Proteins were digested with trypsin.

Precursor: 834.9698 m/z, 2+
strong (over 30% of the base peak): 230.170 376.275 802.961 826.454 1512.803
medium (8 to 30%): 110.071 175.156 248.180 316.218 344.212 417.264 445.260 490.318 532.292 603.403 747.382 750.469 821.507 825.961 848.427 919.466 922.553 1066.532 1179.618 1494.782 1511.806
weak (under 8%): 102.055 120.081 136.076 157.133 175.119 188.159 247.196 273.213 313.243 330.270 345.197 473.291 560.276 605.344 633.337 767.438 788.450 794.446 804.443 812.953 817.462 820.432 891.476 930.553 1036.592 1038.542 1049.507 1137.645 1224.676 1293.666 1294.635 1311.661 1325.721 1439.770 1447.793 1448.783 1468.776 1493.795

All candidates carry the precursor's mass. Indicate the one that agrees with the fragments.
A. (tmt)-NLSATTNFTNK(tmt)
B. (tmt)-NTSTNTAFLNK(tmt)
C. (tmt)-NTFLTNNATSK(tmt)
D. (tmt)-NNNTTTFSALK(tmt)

Answer: B
Matched ions (b and y): 7 for A, 20 for B, 6 for C and 4 for D.

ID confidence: near certain, 99%
Marked peaks:
ion	m/z
immonium F	120.081
whole tag	230.170
a(1)	316.218
b(1)	344.212
y(1)	376.275
a(2)	417.264
b(2)	445.260
y(2)-NH3	473.291
y(2)	490.318
b(3)	532.292
y(3)	603.403
a(4)	605.344
b(4)	633.337
b(5)	747.382
y(4)	750.469
a(6)	820.432
y(5)	821.507
precursor-H2O++	825.961
precursor-NH3++	826.454
b(6)	848.427
a(7)	891.476
b(7)	919.466
y(6)	922.553
y(7)	1036.592
a(8)	1038.542
b(8)-NH3	1049.507
b(8)	1066.532
y(8)	1137.645
b(9)	1179.618
y(9)	1224.676
b(10)	1293.666
y(10)	1325.721